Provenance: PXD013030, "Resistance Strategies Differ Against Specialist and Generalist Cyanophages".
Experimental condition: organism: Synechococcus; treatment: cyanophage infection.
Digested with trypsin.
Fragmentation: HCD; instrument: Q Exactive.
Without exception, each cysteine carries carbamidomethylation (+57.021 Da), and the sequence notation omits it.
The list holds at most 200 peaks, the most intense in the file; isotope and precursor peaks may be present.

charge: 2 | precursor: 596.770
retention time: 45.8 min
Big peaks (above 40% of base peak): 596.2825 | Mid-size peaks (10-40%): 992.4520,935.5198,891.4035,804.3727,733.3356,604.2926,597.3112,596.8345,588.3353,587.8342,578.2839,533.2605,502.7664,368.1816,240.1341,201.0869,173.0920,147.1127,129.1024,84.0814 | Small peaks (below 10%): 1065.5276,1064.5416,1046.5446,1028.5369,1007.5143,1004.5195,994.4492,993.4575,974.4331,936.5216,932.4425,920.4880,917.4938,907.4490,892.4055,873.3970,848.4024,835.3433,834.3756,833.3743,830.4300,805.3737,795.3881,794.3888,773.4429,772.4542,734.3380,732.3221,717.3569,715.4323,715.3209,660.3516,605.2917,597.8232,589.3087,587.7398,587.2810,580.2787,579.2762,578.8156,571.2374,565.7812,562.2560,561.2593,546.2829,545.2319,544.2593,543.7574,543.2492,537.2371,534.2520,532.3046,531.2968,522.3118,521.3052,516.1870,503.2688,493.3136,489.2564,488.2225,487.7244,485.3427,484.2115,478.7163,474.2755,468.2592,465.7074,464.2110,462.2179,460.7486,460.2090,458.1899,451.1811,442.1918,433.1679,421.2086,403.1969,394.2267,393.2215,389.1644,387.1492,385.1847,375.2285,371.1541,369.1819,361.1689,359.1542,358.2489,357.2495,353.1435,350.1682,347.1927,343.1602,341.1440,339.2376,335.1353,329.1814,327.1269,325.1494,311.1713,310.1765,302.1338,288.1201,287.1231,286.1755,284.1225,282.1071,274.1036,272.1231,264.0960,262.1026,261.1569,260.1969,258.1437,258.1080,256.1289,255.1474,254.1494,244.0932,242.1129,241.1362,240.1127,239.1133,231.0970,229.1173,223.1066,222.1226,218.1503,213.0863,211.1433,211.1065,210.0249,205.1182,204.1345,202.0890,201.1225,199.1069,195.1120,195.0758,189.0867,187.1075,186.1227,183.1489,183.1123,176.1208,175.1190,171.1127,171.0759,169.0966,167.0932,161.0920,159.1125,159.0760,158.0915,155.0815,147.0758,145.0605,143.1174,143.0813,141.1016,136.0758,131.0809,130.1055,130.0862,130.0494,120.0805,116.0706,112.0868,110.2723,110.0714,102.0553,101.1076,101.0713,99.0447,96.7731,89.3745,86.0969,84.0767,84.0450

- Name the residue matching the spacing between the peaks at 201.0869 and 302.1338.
  Between the peaks lies a gap of 101.0469, matching threonine (T), for which the residue mass is 101.0477.

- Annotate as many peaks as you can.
  84.0450 (imm. E-H2O) | 84.0814 (imm. K-NH3) | 101.1076 (imm. K) | 102.0553 (imm. E) | 129.1024 (y1-H2O) | 130.0862 (y1-NH3) | 130.1055 (y1-H2O 13C) | 147.1127 (y1) | 173.0920 (a2) | 201.0869 (b2) | 201.1225 (y2-NH3) | 202.0890 (b2 13C) | 218.1503 (y2) | 258.1080 (internal AAD) | 272.1231 (internal AEA) | 284.1225 (b3-H2O) | 288.1201 (internal SAE) | 302.1338 (b3) | 329.1814 (y3-H2O) | 343.1602 (internal AEAA) | 347.1927 (y3) | 359.1542 (internal SAEA) | 361.1689 (a4) | 371.1541 (b4-H2O) | 387.1492 (internal EAAD) | 389.1644 (b4) | 442.1918 (b5-H2O) | 462.2179 (y4) | 487.7244 (y10-H2O^2) | 488.2225 (y10-H2O^2 13C) | 533.2605 (y5) | 571.2374 (b6-H2O) | 604.2926 (y6) | 605.2917 (y6 13C) | 715.3209 (y7-H2O) | 733.3356 (y7) | 734.3380 (y7 13C) | 804.3727 (y8) | 805.3737 (y8 13C) | 873.3970 (y9-H2O) | 891.4035 (y9) | 892.4055 (y9 13C) | 974.4331 (y10-H2O) | 992.4520 (y10) | 993.4575 (y10 13C)

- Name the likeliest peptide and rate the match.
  {"AETSAEAADEAK": 0.99}
Probably co-isolated: EKYGTEKPLK (2+, m/z 596.83): 258.1437 (b2) | 260.1969 (y2) | 357.2495 (y3) | 421.2086 (b3) | 485.3427 (y4) | 579.2762 (b5) | 715.4323 (y6) | 772.4542 (y7) | 935.5198 (y8) | 1046.5446 (b9)